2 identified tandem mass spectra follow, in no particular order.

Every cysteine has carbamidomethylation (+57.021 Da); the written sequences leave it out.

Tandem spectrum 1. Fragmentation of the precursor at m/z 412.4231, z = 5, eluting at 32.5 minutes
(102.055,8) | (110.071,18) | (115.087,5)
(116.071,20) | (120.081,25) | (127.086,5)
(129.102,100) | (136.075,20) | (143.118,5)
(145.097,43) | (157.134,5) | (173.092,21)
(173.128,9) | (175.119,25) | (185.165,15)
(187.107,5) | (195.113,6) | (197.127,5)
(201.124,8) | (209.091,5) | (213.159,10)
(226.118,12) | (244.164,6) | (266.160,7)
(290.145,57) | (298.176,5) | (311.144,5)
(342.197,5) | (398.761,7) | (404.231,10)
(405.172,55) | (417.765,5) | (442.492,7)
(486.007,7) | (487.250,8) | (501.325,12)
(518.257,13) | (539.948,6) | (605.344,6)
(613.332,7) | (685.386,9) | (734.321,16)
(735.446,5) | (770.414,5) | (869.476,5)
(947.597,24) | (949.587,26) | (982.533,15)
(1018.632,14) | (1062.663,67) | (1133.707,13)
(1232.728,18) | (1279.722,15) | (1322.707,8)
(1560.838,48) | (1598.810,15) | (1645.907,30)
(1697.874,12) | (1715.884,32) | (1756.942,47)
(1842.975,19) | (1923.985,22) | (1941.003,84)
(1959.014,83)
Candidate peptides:
  VDKVLERDQKLSELDDR - highly likely
Precursor error: +1.9 ppm
Bonds covered: 7 of 16
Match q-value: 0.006
Marked peaks:
* 175.119 = y1+ +R
* 290.145 = y2+ +D
* 405.172 = y3+ +D
* 518.257 = y4+ +L
* 734.321 = y6+ +SE
* 1715.884 = y14+
* 1959.014 = y16+ +DK
* 1598.810 = y13-H2O+
* 1697.874 = y14-H2O+
* 1941.003 = y16-H2O+
* 187.107 = a2+
* 102.055 = imm. E

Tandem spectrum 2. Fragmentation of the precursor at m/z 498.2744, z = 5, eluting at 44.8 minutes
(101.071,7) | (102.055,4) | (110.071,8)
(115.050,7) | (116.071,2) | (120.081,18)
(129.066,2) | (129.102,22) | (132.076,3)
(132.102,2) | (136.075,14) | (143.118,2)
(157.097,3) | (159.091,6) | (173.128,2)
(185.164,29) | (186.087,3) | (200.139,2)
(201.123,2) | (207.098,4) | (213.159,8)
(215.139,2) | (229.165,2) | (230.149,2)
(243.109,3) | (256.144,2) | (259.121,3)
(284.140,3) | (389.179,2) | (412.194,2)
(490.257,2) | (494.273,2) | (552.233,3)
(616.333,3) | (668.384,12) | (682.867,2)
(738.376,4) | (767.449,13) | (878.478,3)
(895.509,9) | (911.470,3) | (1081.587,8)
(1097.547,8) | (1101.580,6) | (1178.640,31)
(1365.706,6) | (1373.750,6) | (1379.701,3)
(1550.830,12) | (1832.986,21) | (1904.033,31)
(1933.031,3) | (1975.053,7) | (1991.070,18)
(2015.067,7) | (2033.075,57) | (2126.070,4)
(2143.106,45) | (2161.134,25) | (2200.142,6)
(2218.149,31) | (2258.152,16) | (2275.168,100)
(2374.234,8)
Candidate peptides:
  IVGGQEAPRSKWPWQVSLRVHG - almost certain
Precursor error: +2.5 ppm
Bonds covered: 13 of 21
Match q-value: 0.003
Organism: Homo sapiens
Marked peaks:
* 668.384 = y6+
* 767.449 = y7+ +V
* 895.509 = y8+ +Q
* 1081.587 = y9+ +W
* 1178.640 = y10+ +P
* 682.867 = y11++ +W
* 1832.986 = y15+
* 1904.033 = y16+ +A
* 2033.075 = y17+ +E
* 2161.134 = y18+ +Q
* 2218.149 = y19+ +G
* 2275.168 = y20+ +G
* 2374.234 = y21+ +V
* 213.159 = b2+ +IV
* 878.478 = y8-NH3+
* 2015.067 = y17-H2O+
* 2143.106 = y18-H2O+
* 2200.142 = y19-H2O+
* 2258.152 = y20-NH3+
* 185.164 = a2+
* 115.050 = internal GG
* 129.102 = internal VG-CO
* 157.097 = internal VG
* 173.128 = internal SL-CO
* 186.087 = internal GQ
* 201.123 = internal SL
* 243.109 = internal GGQ
* 256.144 = internal WP-CO
* 284.140 = internal WP
* 412.194 = internal PWQ
* 101.071 = imm. Q
* 102.055 = imm. E
* 110.071 = imm. H
* 159.091 = imm. W

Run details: The sample material stems from Homo sapiens. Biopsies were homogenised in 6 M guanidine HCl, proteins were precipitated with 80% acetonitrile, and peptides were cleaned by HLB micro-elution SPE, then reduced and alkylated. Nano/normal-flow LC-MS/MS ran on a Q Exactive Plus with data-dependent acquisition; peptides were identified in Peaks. These peptides were analyzed without prior protease digestion.